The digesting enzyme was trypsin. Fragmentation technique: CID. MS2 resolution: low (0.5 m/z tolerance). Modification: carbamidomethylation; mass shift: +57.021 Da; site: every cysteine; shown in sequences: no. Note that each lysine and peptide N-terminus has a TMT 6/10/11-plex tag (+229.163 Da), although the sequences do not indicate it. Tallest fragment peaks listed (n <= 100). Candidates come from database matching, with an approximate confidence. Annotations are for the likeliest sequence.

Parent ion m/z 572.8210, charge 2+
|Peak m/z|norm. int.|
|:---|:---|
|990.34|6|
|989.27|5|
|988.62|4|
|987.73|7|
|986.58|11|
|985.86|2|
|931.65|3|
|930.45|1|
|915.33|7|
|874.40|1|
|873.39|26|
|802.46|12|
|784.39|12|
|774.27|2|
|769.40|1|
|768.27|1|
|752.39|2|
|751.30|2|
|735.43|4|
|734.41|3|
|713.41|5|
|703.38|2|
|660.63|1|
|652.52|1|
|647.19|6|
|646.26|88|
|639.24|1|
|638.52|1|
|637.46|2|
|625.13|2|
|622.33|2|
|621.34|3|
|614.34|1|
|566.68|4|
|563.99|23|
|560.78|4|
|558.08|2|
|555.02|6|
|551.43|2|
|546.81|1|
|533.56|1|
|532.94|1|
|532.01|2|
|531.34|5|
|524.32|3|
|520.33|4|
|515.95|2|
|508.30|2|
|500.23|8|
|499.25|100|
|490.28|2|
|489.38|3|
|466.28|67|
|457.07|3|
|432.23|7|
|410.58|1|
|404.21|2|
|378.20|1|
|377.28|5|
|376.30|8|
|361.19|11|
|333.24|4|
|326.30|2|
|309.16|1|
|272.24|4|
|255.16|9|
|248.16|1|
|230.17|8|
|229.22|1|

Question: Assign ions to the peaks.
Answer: 272.24 -> y2, 499.25 -> y5, 713.41 -> y7, 784.39 -> y8, 361.19 -> b1, 432.23 -> b2, 531.34 -> b3, 646.26 -> b4, 802.46 -> b6, 873.39 -> b7, 255.16 -> y2-NH3, 333.24 -> a1, 563.99 -> p-H2O^2, 500.23 -> y5 iso1, 647.19 -> b4 iso1, 874.40 -> b7 iso1

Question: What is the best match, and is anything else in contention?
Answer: MAVDGVAPR
Certainty: 0.99

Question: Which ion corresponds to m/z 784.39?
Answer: Peak at m/z 784.39, assigned y8: the last 8 residues (AVDGVAPR), charge 1+.

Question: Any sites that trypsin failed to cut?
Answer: Zero.

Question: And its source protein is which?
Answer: 5'-3' exoribonuclease 1 (XRN1, Q8IZH2, Homo sapiens), residues 83 to 91 (not unique: other genes encoding it, 1).

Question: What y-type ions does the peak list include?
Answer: y2, y5, y7 and y8.